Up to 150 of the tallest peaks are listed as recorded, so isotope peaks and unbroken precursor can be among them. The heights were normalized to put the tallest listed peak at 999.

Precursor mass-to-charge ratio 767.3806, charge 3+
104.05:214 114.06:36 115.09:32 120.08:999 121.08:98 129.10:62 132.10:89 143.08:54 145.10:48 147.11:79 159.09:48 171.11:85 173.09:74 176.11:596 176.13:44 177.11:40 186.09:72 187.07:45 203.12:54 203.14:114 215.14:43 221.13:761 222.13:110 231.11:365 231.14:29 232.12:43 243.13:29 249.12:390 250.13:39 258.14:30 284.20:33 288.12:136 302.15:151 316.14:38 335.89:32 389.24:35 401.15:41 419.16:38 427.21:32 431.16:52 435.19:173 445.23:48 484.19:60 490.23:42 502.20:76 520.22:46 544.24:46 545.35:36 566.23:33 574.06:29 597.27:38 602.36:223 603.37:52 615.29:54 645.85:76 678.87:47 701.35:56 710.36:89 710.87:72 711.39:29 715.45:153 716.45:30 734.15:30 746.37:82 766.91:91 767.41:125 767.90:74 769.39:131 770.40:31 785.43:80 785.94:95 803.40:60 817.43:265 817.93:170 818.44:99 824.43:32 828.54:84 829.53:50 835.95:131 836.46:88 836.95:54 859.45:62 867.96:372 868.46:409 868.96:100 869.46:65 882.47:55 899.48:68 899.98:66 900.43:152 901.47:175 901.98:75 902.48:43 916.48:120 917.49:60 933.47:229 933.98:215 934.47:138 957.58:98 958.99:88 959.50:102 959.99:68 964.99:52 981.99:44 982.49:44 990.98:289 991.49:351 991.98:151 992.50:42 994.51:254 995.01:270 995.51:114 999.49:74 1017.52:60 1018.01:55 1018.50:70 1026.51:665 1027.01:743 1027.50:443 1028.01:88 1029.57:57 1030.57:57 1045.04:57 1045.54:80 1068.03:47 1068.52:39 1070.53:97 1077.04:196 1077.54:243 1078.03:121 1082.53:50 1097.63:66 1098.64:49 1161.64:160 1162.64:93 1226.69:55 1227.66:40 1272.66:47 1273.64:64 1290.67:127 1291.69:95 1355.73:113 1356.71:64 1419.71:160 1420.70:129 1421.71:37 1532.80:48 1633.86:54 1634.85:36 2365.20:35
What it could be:
1) FTADMTTIEEGM(+15.99)ELLGRLEK 0.99
Mods: oxidation on M12; Formula: C98H162N24O35S2; Monoisotopic mass: 2299.1076 Da; Precursor error: +5.4 ppm; Intensity explained: 68%; Bond coverage: 17 of 19; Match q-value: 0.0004; Protein: NAD(P)-dependent iron-only hydrogenase catalytic subunit (SAMN02745219_02958, A0A1M6KRP4); Protein positions: 274-293; Measured neutral mass: 2299.120 Da; Order taken from the database: G11-M12, L18-E19
Peak labels: {"104.05": "immonium M", "120.08": "immonium F", "121.08": "immonium F iso1", "129.10": "y1-H2O", "145.10": "int. TA-CO", "147.11": "y1", "171.11": "int. LG", "173.09": "int. TA", "187.07": "int. AD", "215.14": "int. TI", "221.13": "a2", "222.13": "a2 iso1", "231.11": "b2-H2O", "232.12": "b2-H2O iso1", "243.13": "int. IE", "249.12": "b2", "250.13": "b2 iso1", "258.14": "y2-H2O", "284.20": "int. LLG", "288.12": "int. TAD", "302.15": "b3-H2O", "389.24": "y3", "419.16": "int. TADM", "435.19": "b4", "445.23": "int. TTIE", "545.35": "y4", "566.23": "b5", "602.36": "y5", "603.37": "y5 iso1", "645.85": "y11 2+", "701.35": "y12-H2O 2+", "710.36": "y12 2+", "710.87": "y12 2+ iso1", "715.45": "y6", "785.43": "y14-CH4SO 2+", "817.43": "y14 2+", "817.93": "y14 2+ iso1", "818.44": "y14 2+ iso2", "828.54": "y7", "829.53": "y7 iso1", "835.95": "y15-CH4SO 2+", "859.45": "y15-NH3 2+", "867.96": "y15 2+", "868.46": "y15 2+ iso1", "868.96": "y15 2+ iso2", "869.46": "y15 2+ iso3", "933.47": "y16 2+", "957.58": "y8", "958.99": "y17-CH4SO 2+", "981.99": "y17-H2O 2+", "982.49": "y17-H2O 2+ iso1", "990.98": "y17 2+", "991.49": "y17 2+ iso1", "991.98": "y17 2+ iso2", "994.51": "y18-CH4SO 2+", "995.01": "y18-CH4SO 2+ iso1", "995.51": "y18-CH4SO 2+ iso2", "1017.52": "y18-H2O 2+", "1026.51": "y18 2+", "1027.01": "y18 2+ iso1", "1045.04": "y19-CH4SO 2+", "1045.54": "y19-CH4SO 2+ iso1", "1068.03": "y19-H2O 2+", "1068.52": "b19-H2O 2+", "1077.04": "y19 2+", "1077.54": "y19 2+ iso1", "1078.03": "y19 2+ iso2", "1097.63": "y10-CH4SO", "1098.64": "y10-CH4SO iso1", "1161.64": "y10", "1162.64": "y10 iso1", "1226.69": "y11-CH4SO", "1272.66": "y11-H2O", "1273.64": "y11-NH3", "1290.67": "y11", "1355.73": "y12-CH4SO", "1419.71": "y12", "1532.80": "y13", "1633.86": "y14", "1634.85": "y14 iso1"}

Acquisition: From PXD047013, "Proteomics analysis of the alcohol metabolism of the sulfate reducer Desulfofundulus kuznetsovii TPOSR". Source species: Desulfofundulus sp. TPOSR. Sample conditions: strain: TPOSR (DSM 110707); genome: GCF_011393055.1; material: cells; time: mid-exponential phase. Digestion: trypsin. Spectra were recorded on Orbitrap Exploris 480 using HCD fragmentation.